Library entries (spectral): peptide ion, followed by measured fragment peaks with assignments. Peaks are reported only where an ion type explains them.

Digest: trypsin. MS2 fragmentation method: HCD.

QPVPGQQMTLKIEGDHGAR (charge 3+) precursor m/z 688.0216
682.348|100 (p-NH3+++)
682.017|73 (p-H2O+++)
579.961|33 (y(16)+++)
869.437|23 (y(16)++)
440.236|21 (y(4))
854.410|12 (y(8))
741.326|12 (y(7))
612.284|8 (y(6))
208.108|7 (b(2)-H2O)
982.505|6 (y(9))
283.140|5 (int(PGQ))
209.092|5 (b(2)-NH3)
325.187|5 (b(3))
820.911|4 (y(15)++)
612.984|4 (y(17)+++)
1196.633|4 (y(11))
308.160|4 (b(3)-NH3)
1062.538|4 (b(10)-H2O)
728.371|4 (y(13)++)
918.969|3 (y(17)++)
175.119|3 (y(1))
411.197|3 (int(PGQQ))
307.176|3 (b(3)-H2O)
1095.592|3 (y(10))
717.369|3 (b(7)-H2O)
949.456|3 (b(9)-H2O)
860.929|2 (y(16)-NH3++)
491.756|2 (y(9)++)
155.081|2 (int(PG))
303.177|2 (y(3))
226.119|2 (b(2))
848.406|2 (b(8)-H2O)
1327.674|2 (y(12))
652.364|2 (b(12)-H2O++)
589.309|2 (b(6)-H2O)
792.399|1 (y(14)++)
542.239|1 (int(PGQQM))
811.912|1 (b(15)++)
860.432|1 (y(16)-H2O++)
664.340|1 (y(12)++)
242.186|1 (int(LK))
186.087|1 (int(GQ))
427.709|1 (y(8)++)
Estimated confidence: very strong, 99%